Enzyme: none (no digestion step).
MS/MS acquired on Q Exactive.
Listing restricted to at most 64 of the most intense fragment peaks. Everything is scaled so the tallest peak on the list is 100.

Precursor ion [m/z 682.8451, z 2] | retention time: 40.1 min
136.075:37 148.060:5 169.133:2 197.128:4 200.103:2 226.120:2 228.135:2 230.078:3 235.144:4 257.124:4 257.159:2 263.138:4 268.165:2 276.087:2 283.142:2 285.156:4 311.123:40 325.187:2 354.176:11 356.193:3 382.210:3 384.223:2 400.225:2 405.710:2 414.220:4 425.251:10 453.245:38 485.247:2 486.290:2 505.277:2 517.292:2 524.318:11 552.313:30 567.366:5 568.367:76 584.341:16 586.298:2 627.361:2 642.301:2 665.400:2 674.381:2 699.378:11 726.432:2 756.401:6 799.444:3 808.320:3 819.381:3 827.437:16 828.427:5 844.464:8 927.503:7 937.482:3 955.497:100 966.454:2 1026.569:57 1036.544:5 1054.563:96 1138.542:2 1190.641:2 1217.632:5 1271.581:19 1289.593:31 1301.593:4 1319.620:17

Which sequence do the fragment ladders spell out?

The precursor at m/z 682.8451, charge 2+, has a neutral mass of 1363.676 Da.

With water plus a proton (19.018) as the starting point, the y ladder from the C-terminus reads:
y1 148.060: +129.042 = E
y2 311.123: +163.063 = Y
y(n) 1036.544: +725.421 = unidentified residues
Remaining mass between the last y ion and MH+: 328.14 = unidentified residues

Stepping through the b ions from the N-terminus, beginning from a proton (1.007):
b2 230.078: +229.071 = a gap (could be D + N, in either order)
b4 485.247: +255.169 = a gap (could be R + V, in either order)
b5 586.298: +101.051 = T
b6 699.378: +113.080 = L/I
b7 756.401: +57.023 = G
b8 827.437: +71.036 = A
b9 955.497: +128.060 = Q
b10 1054.563: +99.066 = V
b11 1217.632: +163.069 = Y
Beyond the last b ion, up to the whole peptide (MH+, less water): 129.04 = E

Between the cleavages of b 230.078 and y 1036.544, by the precursor mass: 99.07 = V
Between the cleavages of b 485.247 and y 1036.544, by the precursor mass: 156.10 = R

The steps fix <gap 229.071>VRTLGAQVYE, where a mass stands for residues that they leave open. L = Leu or Ile.

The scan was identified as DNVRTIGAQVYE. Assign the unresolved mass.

229.071: DN, 229.070 by calculation
Calculated mass 1363.673 Da; observed 1363.676 Da.

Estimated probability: 0.99
Annotation: 136.075 (immonium Y), 148.060 (y1), 200.103 (int(AQ)), 228.135 (int(QV)), 230.078 (b2), 235.144 (int(VY-CO)), 257.124 (int(GAQ)), 263.138 (int(VY)), 311.123 (y2), 356.193 (int(GAQV)), 405.710 (b8-NH3²⁺), 414.220 (b8²⁺), 485.247 (b4), 586.298 (b5), 699.378 (b6), 756.401 (b7), 799.444 (a8), 827.437 (b8), 927.503 (a9), 937.482 (b9-H2O), 955.497 (b9), 1026.569 (a10), 1036.544 (y9), 1054.563 (b10), 1217.632 (b11)